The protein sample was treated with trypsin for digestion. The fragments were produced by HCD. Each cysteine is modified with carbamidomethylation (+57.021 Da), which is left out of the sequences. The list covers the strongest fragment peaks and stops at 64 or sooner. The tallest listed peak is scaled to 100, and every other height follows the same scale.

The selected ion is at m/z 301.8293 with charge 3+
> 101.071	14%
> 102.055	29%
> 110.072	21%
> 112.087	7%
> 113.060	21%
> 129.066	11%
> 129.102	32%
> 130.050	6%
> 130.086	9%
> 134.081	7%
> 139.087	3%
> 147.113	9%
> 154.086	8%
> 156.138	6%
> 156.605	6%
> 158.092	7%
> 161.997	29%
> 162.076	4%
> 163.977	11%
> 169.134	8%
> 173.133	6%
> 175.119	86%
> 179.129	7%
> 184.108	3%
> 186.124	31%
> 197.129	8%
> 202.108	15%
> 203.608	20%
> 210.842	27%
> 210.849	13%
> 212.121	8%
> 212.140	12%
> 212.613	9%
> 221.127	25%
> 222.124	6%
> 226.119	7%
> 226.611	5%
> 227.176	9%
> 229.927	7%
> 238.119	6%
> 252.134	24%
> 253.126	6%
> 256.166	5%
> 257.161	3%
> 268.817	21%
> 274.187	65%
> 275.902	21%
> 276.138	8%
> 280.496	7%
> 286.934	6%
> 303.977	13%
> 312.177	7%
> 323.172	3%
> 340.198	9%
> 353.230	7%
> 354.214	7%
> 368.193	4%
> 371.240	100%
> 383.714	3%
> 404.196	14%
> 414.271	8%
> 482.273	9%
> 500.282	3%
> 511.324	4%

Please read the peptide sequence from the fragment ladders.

Given a precursor m/z of 301.8293 and a charge of 3+, the neutral mass equals 902.466 Da.

Beginning at water plus a proton (19.018), read the y ions from the C-terminus:
y1 175.119: +156.101 = R
y2 274.187: +99.068 = V
y3 371.240: +97.053 = P
y4 500.282: +129.042 = E
The whole peptide (MH+) lies 403.19 above the last y ion, matching an open gap

b fragments, read from the N-terminus, starting with one proton (1.007):
b2 276.138: +275.131 = a gap consistent with F + Q, or K + M(+15.99)
b3 404.196: +128.058 = Q

Result: {275.131}QEPVR, incomplete where a mass is shown.

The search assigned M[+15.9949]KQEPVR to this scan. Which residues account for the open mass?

Gap 275.131 -> M[+15.9949]K (275.130)
Its calculated mass is 902.464 Da, and the precursor gives 902.466.

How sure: firm, 99%
Fragment annotation:
| m/z | ion |
|---|---|
| 101.071 | immonium Q |
| 102.055 | immonium E |
| 112.087 | immonium R-NH3 |
| 158.092 | y1-NH3 |
| 175.119 | y1 |
| 186.124 | y3 2+ |
| 212.140 | b2-CH4SO |
| 257.161 | y2-NH3 |
| 274.187 | y2 |
| 276.138 | b2 |
| 280.496 | p-CH4SO 3+ |
| 340.198 | b3-CH4SO |
| 353.230 | y3-H2O |
| 354.214 | y3-NH3 |
| 371.240 | y3 |
| 404.196 | b3 |
| 482.273 | y4-H2O |
| 500.282 | y4 |